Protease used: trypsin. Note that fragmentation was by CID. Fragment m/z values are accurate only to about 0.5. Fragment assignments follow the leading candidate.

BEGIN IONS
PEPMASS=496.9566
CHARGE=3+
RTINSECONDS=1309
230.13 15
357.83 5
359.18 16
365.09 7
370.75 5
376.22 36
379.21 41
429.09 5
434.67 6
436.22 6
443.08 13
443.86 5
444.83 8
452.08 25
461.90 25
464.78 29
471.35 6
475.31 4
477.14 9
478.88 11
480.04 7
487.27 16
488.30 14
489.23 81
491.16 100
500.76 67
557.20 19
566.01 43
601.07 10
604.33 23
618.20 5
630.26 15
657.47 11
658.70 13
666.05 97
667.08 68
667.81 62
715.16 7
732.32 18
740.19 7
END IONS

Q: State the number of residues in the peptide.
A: It has 8 residues.

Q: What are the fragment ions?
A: prec-H2O+++ at 491.16, y2 at 489.23, b6++ at 500.76, y7++ at 566.01, b4++ at 379.21, y1 at 376.22, y3 at 604.33, y4 at 732.32, b2 at 487.27, b1 at 359.18, b5++ at 443.08, b3 at 601.07, y5++ at 444.83, y2-H2O at 471.35, y4-H2O++ at 357.83

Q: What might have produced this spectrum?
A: (+229.16)-EQNRQDIK(+229.16)
Match probability: 99%

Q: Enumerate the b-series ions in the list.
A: b1, b2, b3, b4, b5 and b6.